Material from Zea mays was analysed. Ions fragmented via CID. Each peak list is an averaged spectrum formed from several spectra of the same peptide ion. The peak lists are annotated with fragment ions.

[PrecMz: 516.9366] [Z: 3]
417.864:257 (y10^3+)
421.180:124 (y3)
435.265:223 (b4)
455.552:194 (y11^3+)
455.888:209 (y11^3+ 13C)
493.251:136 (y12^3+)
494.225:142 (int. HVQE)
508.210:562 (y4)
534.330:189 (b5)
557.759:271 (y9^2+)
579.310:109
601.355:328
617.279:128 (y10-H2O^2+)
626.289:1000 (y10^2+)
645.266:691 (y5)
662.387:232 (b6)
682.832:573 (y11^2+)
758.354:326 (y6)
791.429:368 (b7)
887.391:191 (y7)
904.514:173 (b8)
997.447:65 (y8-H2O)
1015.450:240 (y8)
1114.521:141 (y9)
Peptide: ALLHVQEIHSNC[Carbamidomethyl]K
Confidence in the match: 99%
Modified residues: carbamidomethylation on C12; Calculated mass: 1547.7878 Da; Intensity explained: 94%; Backbone bonds with an ion: 10 of 12